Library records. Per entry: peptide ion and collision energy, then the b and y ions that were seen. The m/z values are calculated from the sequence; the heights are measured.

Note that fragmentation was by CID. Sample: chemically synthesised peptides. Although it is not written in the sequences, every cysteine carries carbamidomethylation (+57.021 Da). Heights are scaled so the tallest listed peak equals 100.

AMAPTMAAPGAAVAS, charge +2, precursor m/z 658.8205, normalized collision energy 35
(203.085,2.1) b2+;
(274.122,4.5) b3+;
(276.155,1.3) y3+;
(347.193,2.4) y4+;
(371.175,1.2) b4+;
(418.230,0.5) y5+;
(472.222,4.4) b5+;
(475.251,1.4) y6+;
(572.304,100.0) y7+;
(603.263,16.8) b6+;
(643.341,47.7) y8+;
(674.300,48.7) b7+;
(714.378,12.0) y9+;
(745.337,98.2) b8+;
(842.390,1.8) b9+;
(845.419,5.5) y10+;
(899.411,1.2) b10+;
(946.466,0.5) y11+;
(970.448,7.9) b11+;
(1041.486,8.8) b12+;
(1043.519,13.3) y12+;
(1114.556,6.4) y13+;
(1140.554,13.9) b13+;
(1211.591,0.5) b14+

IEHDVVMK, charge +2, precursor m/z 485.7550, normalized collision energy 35
(147.113,1.5) y1+;
(243.134,8.1) b2+;
(248.114,0.6) b4++;
(278.153,3.7) y2+;
(296.162,0.5) y5++;
(347.182,1.0) b6++;
(364.692,58.3) y6++;
(377.222,2.8) y3+;
(380.193,5.3) b3+;
(412.702,1.5) b7++;
(429.213,13.3) y7++;
(476.290,100.0) y4+;
(495.220,3.0) b4+;
(591.317,10.8) y5+;
(594.288,4.0) b5+;
(693.357,14.0) b6+;
(728.376,38.5) y6+;
(824.397,7.3) b7+;
(857.419,7.3) y7+

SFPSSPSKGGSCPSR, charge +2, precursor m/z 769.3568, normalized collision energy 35
(235.108,0.7) b2+;
(262.151,0.4) y2+;
(332.160,0.2) b3+;
(359.204,1.9) y3+;
(360.658,0.1) y7++;
(409.706,0.4) b8++;
(419.193,0.5) b4+;
(424.706,1.0) y8++;
(438.217,0.5) b9++;
(468.222,0.9) y9++;
(506.225,0.8) b5+;
(516.748,5.9) y10++;
(519.234,1.1) y4+;
(560.264,6.9) y11++;
(590.259,1.1) b12++;
(603.277,2.5) b6+;
(603.780,2.5) y12++;
(606.266,1.1) y5+;
(638.785,1.6) b13++;
(652.307,100.0) y13++;
(663.288,2.0) y6+;
(682.301,1.0) b14++;
(690.309,1.4) b7+;
(720.309,13.5) y7+;
(818.404,0.9) b8+;
(848.404,2.0) y8+;
(875.426,0.8) b9+;
(932.447,0.9) b10+;
(935.436,1.2) y9+;
(1019.479,0.7) b11+;
(1032.489,21.1) y10+;
(1119.521,2.6) y11+;
(1179.510,1.2) b12+;
(1206.553,2.7) y12+;
(1276.563,0.2) b13+;
(1303.606,5.5) y13+;
(1363.595,1.0) b14+

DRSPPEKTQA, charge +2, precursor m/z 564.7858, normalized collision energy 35
(218.114,4.4) y2+;
(272.135,9.6) b2+;
(277.140,0.6) b5++;
(319.161,8.8) y3+;
(337.179,0.7) y6++;
(359.167,11.7) b3+;
(385.706,0.6) y7++;
(405.709,0.7) b7++;
(429.222,3.5) y8++;
(447.256,15.6) y4+;
(456.220,18.5) b4+;
(456.233,18.5) b8++;
(507.272,100.0) y9++;
(520.262,35.9) b9++;
(553.273,31.1) b5+;
(576.299,2.3) y5+;
(673.352,8.6) y6+;
(682.315,27.4) b6+;
(770.404,12.5) y7+;
(810.410,58.3) b7+;
(857.436,4.9) y8+;
(911.458,12.4) b8+;
(1013.537,0.4) y9+

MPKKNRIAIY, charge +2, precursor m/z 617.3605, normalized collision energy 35
(182.081,1.9) y1+;
(229.101,1.6) b2+;
(295.165,1.8) y2+;
(300.170,0.2) b5++;
(318.197,0.1) y5++;
(357.195,4.0) b3+;
(366.202,0.4) y3+;
(375.219,2.0) y6++;
(378.221,0.7) b6++;
(434.763,3.8) b7++;
(439.266,2.4) y7++;
(470.281,11.9) b8++;
(479.286,1.1) y4+;
(485.290,2.9) b4+;
(503.314,60.0) y8++;
(526.823,100.0) b9++;
(551.840,31.1) y9++;
(599.333,35.1) b5+;
(635.388,3.7) y5+;
(749.430,16.7) y6+;
(755.435,2.5) b6+;
(868.519,3.5) b7+;
(877.525,20.7) y7+;
(939.556,4.1) b8+;
(1005.620,7.0) y8+;
(1052.640,2.1) b9+;
(1102.673,3.6) y9+